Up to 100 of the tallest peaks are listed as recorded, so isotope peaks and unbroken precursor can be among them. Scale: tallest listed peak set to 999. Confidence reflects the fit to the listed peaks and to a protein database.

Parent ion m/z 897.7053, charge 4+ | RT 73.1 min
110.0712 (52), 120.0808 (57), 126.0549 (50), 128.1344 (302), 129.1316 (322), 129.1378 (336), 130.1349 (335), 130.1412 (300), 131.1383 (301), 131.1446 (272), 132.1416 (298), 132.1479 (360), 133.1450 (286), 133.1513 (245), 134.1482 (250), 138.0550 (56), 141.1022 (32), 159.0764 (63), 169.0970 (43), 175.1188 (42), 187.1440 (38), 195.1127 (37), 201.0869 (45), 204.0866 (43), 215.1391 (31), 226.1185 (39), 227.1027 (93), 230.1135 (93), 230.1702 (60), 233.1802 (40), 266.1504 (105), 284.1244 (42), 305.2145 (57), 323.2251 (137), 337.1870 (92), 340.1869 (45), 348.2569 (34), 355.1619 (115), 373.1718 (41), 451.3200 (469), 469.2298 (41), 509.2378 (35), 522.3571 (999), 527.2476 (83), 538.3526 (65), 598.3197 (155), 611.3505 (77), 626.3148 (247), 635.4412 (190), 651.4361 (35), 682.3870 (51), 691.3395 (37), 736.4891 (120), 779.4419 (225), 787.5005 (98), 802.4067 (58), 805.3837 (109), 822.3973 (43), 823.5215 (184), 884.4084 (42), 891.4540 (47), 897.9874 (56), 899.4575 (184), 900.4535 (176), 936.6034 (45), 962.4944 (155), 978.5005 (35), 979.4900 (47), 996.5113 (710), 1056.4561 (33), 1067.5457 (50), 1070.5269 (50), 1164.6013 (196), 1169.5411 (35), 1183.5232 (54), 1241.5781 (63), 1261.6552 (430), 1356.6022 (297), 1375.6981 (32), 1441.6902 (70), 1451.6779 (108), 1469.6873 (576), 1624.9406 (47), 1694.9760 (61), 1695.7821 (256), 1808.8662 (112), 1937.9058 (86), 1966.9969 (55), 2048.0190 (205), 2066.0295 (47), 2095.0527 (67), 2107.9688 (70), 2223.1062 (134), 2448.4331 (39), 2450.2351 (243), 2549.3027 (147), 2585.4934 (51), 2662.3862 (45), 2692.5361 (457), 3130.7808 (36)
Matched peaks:
y1 451.3200
y2 522.3571
y3 635.4412
y4 736.4891
y5 823.5215
y6 936.6034
b2 159.0764
b3 230.1135
b13 1241.5781
b14 1356.6022
b15 1469.6873
b17 1695.7821
b18 1808.8662
b19 1937.9058
b11-H2O 979.4900
b15-H2O 1451.6779
a15 1441.6902
int LPE 340.1869
int GDSL 373.1718
int PEIE 469.2298
whole tag 305.2145
reporter ion 128.1344
reporter ion 129.1316
reporter ion 129.1378
reporter ion 130.1349
reporter ion 130.1412
reporter ion 131.1383
reporter ion 131.1446
reporter ion 132.1416
reporter ion 132.1479
reporter ion 133.1450
reporter ion 133.1513
reporter ion 134.1482
Match: TGAAGDSLARPEDDLPEIENGQGSAAEISTIAK(tmtpro)
P(correct): 99%
Also possible: nothing close
PTMs: a TMTpro tag on K33 | Elemental formula: C144[13C]7H248N40[15N]2O58 | Monoisotopic mass: 3586.7923 Da | Error: -0.1 ppm | Matched intensity: 53% | Cleavages seen: 14 of 32 | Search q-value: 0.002 | Precursor neutral mass: 3586.792 Da

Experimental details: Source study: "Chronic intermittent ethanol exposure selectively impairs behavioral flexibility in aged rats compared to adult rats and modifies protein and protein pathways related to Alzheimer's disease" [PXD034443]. Taxon: Rattus norvegicus. Conditions of this sample: material: hippocampus; time: aged (70 weeks old at start); tmt mix: ethanol gavage and water gavage rats; fraction: 5. The proteins were cleaved with trypsin. Source instrument: Q Exactive HF.